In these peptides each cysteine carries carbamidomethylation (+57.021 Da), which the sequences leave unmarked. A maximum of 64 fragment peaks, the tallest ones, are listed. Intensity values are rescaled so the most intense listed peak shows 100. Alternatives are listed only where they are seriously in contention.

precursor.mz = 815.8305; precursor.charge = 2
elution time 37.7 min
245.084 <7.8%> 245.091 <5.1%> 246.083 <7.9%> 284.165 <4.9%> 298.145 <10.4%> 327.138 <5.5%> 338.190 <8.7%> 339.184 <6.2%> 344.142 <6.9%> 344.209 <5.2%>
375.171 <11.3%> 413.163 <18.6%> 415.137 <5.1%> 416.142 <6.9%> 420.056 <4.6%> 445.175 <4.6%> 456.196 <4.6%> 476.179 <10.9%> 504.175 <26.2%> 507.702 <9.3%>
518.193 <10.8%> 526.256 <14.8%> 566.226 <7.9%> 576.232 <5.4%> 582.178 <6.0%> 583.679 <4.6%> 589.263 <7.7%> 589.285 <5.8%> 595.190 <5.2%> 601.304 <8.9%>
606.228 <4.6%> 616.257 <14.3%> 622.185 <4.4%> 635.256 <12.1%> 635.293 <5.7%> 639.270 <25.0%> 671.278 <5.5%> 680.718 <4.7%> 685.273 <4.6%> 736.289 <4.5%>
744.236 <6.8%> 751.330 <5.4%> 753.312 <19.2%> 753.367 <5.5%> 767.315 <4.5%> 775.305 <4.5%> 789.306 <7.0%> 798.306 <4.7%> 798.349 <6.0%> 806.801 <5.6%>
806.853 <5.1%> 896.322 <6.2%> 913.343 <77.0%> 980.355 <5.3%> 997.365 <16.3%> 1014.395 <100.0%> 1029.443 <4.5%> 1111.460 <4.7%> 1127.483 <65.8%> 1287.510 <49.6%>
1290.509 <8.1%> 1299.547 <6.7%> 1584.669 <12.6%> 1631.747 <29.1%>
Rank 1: DEVCITCNGEDYR [99%]
Mods: only the fixed ones
Molecular formula: C64H99N19O27S2
Theoretical neutral mass: 1629.6399 Da
Mass error: +4.0 ppm
Share of listed intensity explained: 57%
Order not shown by the fragments: D1-V3, G9-R13
Ions assigned: b3 344.142 | int. CIT 375.171 | int. NGED 416.142 | a4 476.179 | b4 504.175 | y8 2+ 507.702 | y10-H2O 2+ 635.256 | y5 639.270 | y11-NH3 2+ 685.273 | y6-NH3 736.289 | y6 753.312 | y7-NH3 896.322 | y7 913.343 | y8-NH3 997.365 | y8 1014.395 | y9 1127.483 | y10 1287.510

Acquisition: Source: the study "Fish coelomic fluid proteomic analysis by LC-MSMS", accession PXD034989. Peptides were produced with trypsin as the protease. What were the spectra measured on? timsTOF Pro.